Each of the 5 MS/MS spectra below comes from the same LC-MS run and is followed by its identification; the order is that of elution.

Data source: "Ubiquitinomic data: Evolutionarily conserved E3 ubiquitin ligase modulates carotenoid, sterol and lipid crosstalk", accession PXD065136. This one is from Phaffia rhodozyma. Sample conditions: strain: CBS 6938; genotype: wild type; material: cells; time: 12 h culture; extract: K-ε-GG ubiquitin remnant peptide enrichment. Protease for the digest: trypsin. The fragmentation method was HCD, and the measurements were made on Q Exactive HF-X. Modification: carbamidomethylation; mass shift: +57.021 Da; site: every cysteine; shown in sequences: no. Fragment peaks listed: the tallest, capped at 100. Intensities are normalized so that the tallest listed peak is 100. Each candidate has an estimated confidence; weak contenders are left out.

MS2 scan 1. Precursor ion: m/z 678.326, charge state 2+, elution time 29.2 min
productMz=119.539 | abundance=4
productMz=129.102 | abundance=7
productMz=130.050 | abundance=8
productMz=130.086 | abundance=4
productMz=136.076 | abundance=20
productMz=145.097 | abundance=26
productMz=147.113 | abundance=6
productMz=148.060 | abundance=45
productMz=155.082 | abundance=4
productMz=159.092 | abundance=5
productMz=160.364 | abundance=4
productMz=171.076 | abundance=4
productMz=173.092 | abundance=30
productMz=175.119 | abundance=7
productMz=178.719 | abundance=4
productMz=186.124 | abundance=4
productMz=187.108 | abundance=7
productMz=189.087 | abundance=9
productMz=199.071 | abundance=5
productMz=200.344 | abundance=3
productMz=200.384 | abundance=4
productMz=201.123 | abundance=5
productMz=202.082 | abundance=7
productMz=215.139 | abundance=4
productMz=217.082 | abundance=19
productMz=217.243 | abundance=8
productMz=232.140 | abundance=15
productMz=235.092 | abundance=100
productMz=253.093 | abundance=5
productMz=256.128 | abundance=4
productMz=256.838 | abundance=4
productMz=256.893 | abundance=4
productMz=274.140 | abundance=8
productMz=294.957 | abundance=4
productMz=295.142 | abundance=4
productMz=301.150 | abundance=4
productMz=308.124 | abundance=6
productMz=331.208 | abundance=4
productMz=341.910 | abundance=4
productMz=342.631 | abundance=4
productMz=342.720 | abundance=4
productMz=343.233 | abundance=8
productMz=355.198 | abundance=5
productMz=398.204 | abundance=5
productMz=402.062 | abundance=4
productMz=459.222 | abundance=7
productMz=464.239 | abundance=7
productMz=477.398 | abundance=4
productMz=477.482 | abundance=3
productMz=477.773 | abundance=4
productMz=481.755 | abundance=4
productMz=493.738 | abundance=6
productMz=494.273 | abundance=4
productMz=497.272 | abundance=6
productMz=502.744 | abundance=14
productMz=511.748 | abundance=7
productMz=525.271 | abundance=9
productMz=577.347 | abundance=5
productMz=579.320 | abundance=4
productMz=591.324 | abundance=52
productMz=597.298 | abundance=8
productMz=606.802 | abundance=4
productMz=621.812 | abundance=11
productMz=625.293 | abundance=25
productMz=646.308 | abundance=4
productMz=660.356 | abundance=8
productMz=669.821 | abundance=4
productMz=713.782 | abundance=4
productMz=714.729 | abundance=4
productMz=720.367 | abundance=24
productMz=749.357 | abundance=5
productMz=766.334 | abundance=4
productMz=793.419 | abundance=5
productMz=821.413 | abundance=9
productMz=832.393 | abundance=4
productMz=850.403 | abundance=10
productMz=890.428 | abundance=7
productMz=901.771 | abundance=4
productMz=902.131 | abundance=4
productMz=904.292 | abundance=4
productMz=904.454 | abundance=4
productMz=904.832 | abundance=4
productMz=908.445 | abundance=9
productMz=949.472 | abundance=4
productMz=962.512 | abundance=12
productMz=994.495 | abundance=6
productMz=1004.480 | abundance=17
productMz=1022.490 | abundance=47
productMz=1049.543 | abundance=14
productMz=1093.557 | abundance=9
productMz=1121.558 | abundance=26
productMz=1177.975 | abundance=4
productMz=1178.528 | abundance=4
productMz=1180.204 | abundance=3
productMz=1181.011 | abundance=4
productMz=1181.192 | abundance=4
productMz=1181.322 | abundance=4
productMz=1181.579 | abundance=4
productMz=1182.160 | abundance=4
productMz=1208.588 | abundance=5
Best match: TATVDHPVSNVSE - very high
Modifications: none
Chemical formula: C56H90N16O23
Intensity explained: 53%
Order taken from the database: T1-A2, V4-H6, P7-V8
Peak labels:
y1	148.060
y2	235.092
b2	173.092
b3	274.140
b6	625.293
b8	821.413
b9	908.445
b10	1022.490
b10 2+	511.748
b11	1121.558
b12	1208.588
y1-H2O	130.050
y2-H2O	217.082
y8-H2O	850.403
b2-H2O	155.082
b3-H2O	256.128
b4-H2O	355.198
b9-H2O	890.428
b10-H2O	1004.480
b10-H2O 2+	502.744
a2	145.097
a6	597.298
a8	793.419
a10	994.495
a11	1093.557
VS internal	187.108
TV internal	201.123
SN internal	202.082
DH internal	253.093
VSN internal	301.150
PVSN internal	398.204
PVSNV internal	497.272

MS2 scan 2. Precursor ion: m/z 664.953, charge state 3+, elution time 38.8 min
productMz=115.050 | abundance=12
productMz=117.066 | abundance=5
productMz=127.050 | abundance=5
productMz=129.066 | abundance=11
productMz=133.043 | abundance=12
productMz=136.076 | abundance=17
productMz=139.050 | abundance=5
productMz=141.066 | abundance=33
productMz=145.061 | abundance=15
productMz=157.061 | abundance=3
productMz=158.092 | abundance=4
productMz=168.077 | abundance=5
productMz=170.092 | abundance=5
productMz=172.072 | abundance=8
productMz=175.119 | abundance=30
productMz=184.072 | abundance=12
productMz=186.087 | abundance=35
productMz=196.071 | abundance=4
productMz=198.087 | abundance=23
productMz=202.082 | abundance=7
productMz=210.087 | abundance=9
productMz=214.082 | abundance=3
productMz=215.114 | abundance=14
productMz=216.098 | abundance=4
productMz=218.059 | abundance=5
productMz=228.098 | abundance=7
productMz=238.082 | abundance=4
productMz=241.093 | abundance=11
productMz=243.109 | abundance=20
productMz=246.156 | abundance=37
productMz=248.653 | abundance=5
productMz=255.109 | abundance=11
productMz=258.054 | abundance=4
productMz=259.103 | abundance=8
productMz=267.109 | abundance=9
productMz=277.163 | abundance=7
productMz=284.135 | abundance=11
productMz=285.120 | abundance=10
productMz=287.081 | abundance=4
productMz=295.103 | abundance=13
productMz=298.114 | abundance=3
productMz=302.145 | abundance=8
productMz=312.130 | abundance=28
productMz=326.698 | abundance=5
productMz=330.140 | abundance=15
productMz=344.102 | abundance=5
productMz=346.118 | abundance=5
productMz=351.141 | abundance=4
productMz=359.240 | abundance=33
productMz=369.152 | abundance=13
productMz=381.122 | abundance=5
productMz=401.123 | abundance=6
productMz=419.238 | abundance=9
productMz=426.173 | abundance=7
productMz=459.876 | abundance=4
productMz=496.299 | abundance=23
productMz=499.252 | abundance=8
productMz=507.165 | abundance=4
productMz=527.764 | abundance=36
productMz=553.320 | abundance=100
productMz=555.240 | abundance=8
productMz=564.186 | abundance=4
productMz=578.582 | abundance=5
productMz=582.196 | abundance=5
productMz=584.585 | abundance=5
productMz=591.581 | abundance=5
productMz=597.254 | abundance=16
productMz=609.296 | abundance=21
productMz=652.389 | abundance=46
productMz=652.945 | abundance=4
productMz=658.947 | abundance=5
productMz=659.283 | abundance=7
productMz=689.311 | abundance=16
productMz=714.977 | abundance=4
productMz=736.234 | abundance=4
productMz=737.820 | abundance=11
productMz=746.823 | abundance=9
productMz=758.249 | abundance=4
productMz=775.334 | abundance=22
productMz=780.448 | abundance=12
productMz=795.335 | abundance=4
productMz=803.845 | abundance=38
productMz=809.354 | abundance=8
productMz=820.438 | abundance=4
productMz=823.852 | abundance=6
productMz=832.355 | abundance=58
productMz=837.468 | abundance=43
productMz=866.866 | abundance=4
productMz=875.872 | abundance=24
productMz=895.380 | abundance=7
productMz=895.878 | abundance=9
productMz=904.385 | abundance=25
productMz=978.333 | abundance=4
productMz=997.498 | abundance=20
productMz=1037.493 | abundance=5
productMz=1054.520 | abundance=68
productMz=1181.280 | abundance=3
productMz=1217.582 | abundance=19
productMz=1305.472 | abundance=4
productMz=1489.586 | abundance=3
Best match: GGAGSGGGS[Formyl]CYGCGQVGHLAR - high
Modifications: formylation on S9
Chemical formula: C78H121N29O29S2
Intensity explained: 81%
Order taken from the database: none
Peak labels:
y1	175.119
y2	246.156
y3	359.240
y4	496.299
y4 2+	248.653
y5	553.320
y5 2+	277.163
y6	652.389
y6 2+	326.698
y7	780.448
y8	837.468
y8 2+	419.238
y9	997.498
y9 2+	499.252
y10	1054.520
y10 2+	527.764
y11	1217.582
y11 2+	609.296
y12 2+	689.311
y13 2+	746.823
y14 2+	775.334
y15 2+	803.845
y16 2+	832.355
y17 2+	875.872
y18 2+	904.385
b2	115.050
b3	186.087
b4	243.109
b5	330.140
y8-NH3	820.438
y10-NH3	1037.493
y13-H2O 2+	737.820
y15-NH3 2+	795.335
y17-H2O 2+	866.866
y18-H2O 2+	895.380
y18-NH3 2+	895.878
b3-H2O	168.077
b5-H2O	312.130
b6-H2O	369.152
b7-H2O	426.173
b10-H2O	758.249
b12-H2O	978.333
a3	158.092
a4	215.114
a5	302.145
parent-H2O 3+	658.947
GS-CO internal	117.066
GS-H2O internal	127.050
GA internal	129.066
GS internal	145.061
GGG internal	172.072
GSG-H2O internal	184.072
AGS-H2O internal	198.087
GSG internal	202.082
AGS internal	216.098
GC internal	218.059
GSGG internal	259.103
CGQ internal	346.118
CYG internal	381.122
C(cam) immonium	133.043
Y immonium	136.076
parent-H2O 3+ iso1	659.283

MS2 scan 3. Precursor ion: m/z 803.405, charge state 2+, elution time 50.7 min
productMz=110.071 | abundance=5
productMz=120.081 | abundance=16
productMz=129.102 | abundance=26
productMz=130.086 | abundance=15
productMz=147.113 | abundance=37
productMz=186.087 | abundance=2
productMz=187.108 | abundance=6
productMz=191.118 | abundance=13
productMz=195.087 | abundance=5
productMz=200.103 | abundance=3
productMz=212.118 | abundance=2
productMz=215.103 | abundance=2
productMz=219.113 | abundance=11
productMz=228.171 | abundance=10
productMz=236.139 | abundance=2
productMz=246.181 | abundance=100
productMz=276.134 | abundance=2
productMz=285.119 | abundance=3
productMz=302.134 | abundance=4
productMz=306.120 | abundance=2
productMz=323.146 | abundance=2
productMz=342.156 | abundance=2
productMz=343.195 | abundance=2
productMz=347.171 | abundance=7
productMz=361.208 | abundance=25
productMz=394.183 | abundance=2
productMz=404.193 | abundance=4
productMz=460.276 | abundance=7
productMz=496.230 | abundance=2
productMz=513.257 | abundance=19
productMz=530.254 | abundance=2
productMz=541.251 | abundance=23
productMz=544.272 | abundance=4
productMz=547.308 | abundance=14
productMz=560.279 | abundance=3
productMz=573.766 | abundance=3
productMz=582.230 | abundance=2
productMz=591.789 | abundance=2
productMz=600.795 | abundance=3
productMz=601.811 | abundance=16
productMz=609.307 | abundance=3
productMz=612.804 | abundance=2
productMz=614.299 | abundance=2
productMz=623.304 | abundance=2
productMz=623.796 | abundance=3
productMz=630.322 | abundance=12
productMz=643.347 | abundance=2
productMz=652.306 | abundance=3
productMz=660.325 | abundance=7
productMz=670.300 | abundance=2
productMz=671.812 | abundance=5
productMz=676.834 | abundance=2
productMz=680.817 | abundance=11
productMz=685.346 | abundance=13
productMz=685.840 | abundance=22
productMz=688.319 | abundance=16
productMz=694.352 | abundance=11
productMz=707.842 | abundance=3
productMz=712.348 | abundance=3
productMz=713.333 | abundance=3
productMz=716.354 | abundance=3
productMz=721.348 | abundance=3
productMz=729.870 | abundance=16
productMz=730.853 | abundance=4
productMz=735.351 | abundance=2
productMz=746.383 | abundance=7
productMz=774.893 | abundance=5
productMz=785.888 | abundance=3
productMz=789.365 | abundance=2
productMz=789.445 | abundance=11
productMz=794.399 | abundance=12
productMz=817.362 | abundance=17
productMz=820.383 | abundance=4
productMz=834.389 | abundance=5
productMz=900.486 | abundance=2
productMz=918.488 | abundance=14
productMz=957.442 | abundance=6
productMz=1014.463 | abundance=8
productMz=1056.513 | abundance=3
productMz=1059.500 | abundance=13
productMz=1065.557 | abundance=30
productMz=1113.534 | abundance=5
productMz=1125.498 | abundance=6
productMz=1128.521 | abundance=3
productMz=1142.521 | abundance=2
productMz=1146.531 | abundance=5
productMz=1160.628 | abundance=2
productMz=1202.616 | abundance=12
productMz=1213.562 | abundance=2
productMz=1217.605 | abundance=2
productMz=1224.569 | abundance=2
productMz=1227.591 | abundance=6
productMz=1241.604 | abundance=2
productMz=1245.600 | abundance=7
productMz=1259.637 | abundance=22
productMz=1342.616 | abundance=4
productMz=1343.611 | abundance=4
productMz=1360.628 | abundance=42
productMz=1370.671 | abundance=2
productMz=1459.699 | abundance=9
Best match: FAQGHFEK[GG]SVDVK - very high
Modifications: a diglycine remnant of ubiquitin on K8
Chemical formula: C72H108N20O22
Intensity explained: 86%
Order taken from the database: none
Peak labels:
y1	147.113
y2	246.181
y3	361.208
y4	460.276
y5	547.308
y6	789.445
y7	918.488
y8	1065.557
y9	1202.616
y9 2+	601.811
y10	1259.637
y10 2+	630.322
y11 2+	694.352
y12 2+	729.870
b2	219.113
b3	347.171
b4	404.193
b5	541.251
b6	688.319
b7	817.362
b8	1059.500
b8 2+	530.254
b9	1146.531
b9 2+	573.766
b10	1245.600
b10 2+	623.304
b11	1360.628
b11 2+	680.817
b12	1459.699
y1-H2O	129.102
y1-NH3	130.086
y2-H2O	228.171
y3-H2O	343.195
y7-H2O	900.486
y11-NH3	1370.671
y11-H2O 2+	685.346
y11-NH3 2+	685.840
b9-H2O	1128.521
b10-H2O	1227.591
b10-H2O 2+	614.299
b11-H2O	1342.616
b11-NH3	1343.611
b11-H2O 2+	671.812
b12-H2O 2+	721.348
a2	191.118
a5	513.257
a6	660.325
a7	789.365
a10	1217.605
parent-H2O 2+	794.399
QG internal	186.087
SV internal	187.108
GH internal	195.087
AQ internal	200.103
VD internal	215.103
SVD internal	302.134
QGH internal	323.146
GHF internal	342.156
AQGH internal	394.183
K[GG]SVD internal	544.272
H immonium	110.071
F immonium	120.081

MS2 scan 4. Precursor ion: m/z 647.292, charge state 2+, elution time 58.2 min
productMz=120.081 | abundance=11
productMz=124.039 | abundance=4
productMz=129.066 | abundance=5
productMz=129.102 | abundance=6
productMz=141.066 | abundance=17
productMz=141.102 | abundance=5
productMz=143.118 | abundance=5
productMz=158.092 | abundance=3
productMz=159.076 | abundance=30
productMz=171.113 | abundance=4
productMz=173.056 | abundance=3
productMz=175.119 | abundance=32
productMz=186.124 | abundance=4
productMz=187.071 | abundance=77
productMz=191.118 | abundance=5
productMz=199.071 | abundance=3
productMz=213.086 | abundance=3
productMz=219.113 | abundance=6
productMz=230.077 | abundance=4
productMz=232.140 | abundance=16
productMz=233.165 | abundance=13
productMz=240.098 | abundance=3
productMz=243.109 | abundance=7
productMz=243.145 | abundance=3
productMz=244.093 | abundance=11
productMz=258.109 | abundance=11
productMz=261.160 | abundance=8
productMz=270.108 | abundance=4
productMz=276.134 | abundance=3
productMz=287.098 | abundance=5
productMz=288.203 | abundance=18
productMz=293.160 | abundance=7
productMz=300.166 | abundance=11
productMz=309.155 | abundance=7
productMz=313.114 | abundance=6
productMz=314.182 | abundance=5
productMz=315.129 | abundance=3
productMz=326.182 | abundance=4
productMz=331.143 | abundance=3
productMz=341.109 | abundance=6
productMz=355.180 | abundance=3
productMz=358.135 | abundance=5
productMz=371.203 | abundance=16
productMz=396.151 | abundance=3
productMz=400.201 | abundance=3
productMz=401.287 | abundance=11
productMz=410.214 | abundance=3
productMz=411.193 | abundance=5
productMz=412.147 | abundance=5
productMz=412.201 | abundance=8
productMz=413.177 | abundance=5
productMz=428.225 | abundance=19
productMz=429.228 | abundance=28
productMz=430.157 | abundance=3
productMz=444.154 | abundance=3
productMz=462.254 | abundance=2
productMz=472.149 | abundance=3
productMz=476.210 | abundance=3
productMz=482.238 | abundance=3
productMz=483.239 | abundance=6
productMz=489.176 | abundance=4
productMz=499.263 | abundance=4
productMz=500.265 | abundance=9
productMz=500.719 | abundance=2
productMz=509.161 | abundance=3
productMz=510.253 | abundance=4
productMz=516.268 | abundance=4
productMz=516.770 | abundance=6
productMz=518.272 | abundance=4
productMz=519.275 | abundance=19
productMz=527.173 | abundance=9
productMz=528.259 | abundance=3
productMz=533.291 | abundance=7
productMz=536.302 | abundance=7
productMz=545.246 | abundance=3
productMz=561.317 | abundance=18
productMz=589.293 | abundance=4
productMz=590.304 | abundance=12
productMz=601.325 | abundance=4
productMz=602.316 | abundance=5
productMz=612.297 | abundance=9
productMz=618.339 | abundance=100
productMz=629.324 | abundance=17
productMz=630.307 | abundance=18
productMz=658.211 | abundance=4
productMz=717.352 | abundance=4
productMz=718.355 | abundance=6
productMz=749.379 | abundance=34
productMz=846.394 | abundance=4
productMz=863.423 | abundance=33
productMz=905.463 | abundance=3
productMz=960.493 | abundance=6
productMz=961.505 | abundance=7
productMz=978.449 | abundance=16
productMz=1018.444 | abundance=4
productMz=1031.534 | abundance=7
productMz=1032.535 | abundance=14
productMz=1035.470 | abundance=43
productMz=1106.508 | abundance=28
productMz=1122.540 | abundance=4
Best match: GEAGDNMGCLLR at M+1 - very high
Modifications: only the fixed ones
Chemical formula: C50H85N17O19S2
Intensity explained: 52%
Order taken from the database: G1-E2
Peak labels:
y1	175.119
y2	288.203
y3	401.287
y4	561.317
y5	618.339
y6	749.379
y7	863.423
y8	978.449
y9	1035.470
y10	1106.508
b2	187.071
b3	258.109
b4	315.129
b5	430.157
y1-NH3	158.092
y7-NH3	846.394
y9-NH3	1018.444
y10-NH3 2+	545.246
b3-H2O	240.098
b5-H2O	412.147
b6-NH3	527.173
b7-NH3	658.211
a2	159.076
AG internal	129.066
GD internal	173.056
DN internal	230.077
AGD internal	244.093
GDN internal	287.098
GCL internal	331.143
AGDN internal	358.135

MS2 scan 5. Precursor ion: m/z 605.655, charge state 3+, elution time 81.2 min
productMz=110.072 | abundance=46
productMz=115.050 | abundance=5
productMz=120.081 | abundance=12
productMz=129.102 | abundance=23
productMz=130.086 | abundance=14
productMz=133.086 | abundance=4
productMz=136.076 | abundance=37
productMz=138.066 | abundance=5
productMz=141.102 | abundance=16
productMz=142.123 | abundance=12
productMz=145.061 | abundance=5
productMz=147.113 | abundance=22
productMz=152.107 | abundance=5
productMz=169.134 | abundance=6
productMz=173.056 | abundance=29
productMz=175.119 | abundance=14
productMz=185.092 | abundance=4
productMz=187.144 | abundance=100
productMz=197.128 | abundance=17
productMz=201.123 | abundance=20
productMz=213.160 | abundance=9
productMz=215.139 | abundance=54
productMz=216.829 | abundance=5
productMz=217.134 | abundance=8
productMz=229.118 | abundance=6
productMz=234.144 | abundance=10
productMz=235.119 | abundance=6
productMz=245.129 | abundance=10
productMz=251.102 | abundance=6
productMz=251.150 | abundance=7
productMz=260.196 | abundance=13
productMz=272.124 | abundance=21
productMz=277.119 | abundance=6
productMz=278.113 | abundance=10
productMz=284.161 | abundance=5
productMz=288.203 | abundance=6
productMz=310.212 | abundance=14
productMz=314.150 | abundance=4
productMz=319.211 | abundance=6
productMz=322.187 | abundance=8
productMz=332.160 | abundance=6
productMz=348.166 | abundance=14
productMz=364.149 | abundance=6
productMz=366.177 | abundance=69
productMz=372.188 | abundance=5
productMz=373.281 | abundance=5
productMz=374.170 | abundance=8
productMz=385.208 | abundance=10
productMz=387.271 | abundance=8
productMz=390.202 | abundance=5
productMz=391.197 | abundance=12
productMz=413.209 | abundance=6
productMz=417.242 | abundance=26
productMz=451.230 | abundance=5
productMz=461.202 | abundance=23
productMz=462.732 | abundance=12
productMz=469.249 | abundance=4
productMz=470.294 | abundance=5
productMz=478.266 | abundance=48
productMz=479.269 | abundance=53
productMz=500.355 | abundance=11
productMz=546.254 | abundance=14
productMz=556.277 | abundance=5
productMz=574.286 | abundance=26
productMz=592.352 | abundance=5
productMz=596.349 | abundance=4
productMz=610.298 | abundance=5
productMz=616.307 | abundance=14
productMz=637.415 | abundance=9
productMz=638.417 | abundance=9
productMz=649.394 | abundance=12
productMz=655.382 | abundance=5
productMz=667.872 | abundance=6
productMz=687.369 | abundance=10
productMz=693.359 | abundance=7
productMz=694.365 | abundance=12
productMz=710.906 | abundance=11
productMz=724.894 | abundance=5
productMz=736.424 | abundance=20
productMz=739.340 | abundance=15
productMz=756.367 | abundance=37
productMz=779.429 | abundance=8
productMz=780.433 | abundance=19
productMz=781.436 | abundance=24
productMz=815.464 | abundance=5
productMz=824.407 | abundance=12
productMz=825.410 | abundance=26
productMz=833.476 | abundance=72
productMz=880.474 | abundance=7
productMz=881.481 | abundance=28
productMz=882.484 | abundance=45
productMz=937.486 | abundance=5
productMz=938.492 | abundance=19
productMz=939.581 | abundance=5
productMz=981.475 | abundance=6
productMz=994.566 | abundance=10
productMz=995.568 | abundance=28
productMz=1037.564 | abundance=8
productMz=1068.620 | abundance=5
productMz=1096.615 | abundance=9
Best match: DLHPFEK[GG]PSFEIIK at M+1 - very high
Modifications: a diglycine remnant of ubiquitin on K7
Chemical formula: C85H128N20O24
Intensity explained: 40%
Order taken from the database: D1-L2, P4-F5, F10-E11
Peak labels:
y1	147.113
y2	260.196
y3	373.281
y3 2+	187.144
y5	649.394
y6	736.424
y7	833.476
y7 2+	417.242
y11 2+	724.894
b2	229.118
b3	366.177
b5	610.298
b6	739.340
b7	981.475
y1-H2O	129.102
y1-NH3	130.086
y7-H2O	815.464
b3-H2O	348.166
a2	201.123
PSF-H2O internal	314.150
PSF internal	332.160
SFE internal	364.149
PFE internal	374.170
FEI internal	390.202
PSFE internal	461.202
EK[GG]PS internal	556.277
PSFEI internal	574.286
PFEK[GG] internal	616.307
PSFEII internal	687.369
H immonium	110.072
F immonium	120.081